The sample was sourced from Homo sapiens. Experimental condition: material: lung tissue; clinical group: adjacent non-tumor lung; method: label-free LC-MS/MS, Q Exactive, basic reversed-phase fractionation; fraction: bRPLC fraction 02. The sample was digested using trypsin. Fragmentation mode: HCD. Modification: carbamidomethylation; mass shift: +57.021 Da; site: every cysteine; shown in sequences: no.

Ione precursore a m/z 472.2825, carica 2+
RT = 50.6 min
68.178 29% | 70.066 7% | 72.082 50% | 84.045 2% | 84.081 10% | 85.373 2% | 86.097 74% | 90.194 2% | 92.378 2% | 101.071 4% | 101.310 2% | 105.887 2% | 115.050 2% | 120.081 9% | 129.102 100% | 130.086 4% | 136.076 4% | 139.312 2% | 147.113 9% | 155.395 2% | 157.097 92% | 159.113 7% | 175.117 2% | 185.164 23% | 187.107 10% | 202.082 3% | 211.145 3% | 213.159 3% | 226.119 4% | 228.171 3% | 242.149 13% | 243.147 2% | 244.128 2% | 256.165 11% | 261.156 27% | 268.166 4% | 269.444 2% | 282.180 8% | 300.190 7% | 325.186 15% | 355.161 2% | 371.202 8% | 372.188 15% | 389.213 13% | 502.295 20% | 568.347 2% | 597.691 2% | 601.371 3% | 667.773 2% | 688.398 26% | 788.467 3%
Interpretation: [Carbamyl]-LVSVLQNK
Estimated probability: 99%
Mods: carbamylation on the N-terminus | Monoisotopic mass: 942.5498 Da | Error: +0.7 ppm | Explained intensity: 86% | Bond coverage: 7 of 7 | Protein match: Alanine--tRNA ligase, cytoplasmic (AARS1, P49588) | Location: 247-254 | Protein's organism: Homo sapiens | Stretches of unproven order: none
Assignments:
y1 +K 147.113
y2 +N 261.156
y3 +Q 389.213
y4 +L 502.295
y5 +V 601.371
y6 +S 688.398
b1 +[Carbamyl]-L 157.097
b2 +V 256.165
y1-NH3 130.086
y2-H2O 243.147
y2-NH3 244.128
y3-H2O 371.202
y3-NH3 372.188
b3-H2O 325.186
a1 129.102
a2 228.171
internal-VS-CO 159.113
internal-VL-CO 185.164
internal-VS 187.107
internal-VL 213.159
internal-LQ 242.149
internal-SVL-H2O 282.180
internal-SVL 300.190
imm V 72.082
imm Q-NH3 84.045
imm K-NH3 84.081
imm L/I 86.097
imm Q 101.071